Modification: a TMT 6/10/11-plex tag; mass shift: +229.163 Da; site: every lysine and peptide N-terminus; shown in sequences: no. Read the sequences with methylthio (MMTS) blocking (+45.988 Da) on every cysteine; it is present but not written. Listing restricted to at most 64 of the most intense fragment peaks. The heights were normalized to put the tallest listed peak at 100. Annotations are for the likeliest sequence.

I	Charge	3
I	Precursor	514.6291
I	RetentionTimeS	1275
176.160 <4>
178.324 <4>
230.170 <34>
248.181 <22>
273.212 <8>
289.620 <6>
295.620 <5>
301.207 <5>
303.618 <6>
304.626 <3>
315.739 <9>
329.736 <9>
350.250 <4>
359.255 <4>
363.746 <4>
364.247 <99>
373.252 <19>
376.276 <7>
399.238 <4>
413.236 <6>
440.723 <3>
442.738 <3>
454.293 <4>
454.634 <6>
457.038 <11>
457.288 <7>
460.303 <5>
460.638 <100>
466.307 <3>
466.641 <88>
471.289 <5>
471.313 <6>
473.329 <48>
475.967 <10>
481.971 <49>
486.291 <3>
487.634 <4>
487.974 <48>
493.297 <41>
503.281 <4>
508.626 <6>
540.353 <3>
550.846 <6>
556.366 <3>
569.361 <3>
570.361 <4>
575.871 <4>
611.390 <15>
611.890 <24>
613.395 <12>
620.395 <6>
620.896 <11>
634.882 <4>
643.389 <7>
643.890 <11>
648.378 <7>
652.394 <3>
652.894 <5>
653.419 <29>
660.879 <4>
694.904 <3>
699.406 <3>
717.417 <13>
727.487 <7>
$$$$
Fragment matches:
y1: 376.28
y2: 473.33
y4: 717.42
b1: 301.21
b2²⁺: 329.74
b3²⁺: 413.24
y3-CH4SO: 556.37
y4-CH4SO: 653.42
y4-H2O: 699.41
b3-H3PO4: 727.49
b3-H3PO4²⁺: 364.25
b5-H3PO4²⁺: 486.29
a1: 273.21
parent-H3PO4³⁺: 481.97
parent-CH4SO³⁺: 493.30
parent-H2O³⁺: 508.63
tag ion: 230.17
Suggested sequence: AKS[Phospho]PM[Oxidation]PK (0.98)
Modified residues: phosphorylation on S3 and oxidation on M5 | Formula: C57[13C]12H120N12[15N]3O19PS | Monoisotopic mass: 1540.8657 Da | Explained intensity: 41% | Protein match: Neurofilament medium polypeptide (Nefm, P08553) | Location: 603-609 | Organism: Mus musculus | Precursor neutral mass: 1540.865 Da | Residues whose order the peaks leave open: P4-M5

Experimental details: The sample was taken from Mus musculus. The sample: strain: C57BL/6J; material: quadriceps muscle; extract: TiO2 phosphopeptide enrichment (acetyl-lysine flow-through); sex: male; mixed groups: young, aged, aged + Corylin, pooled reference. Peptides were produced with trypsin as the protease. The peptides were measured on Orbitrap Fusion Lumos.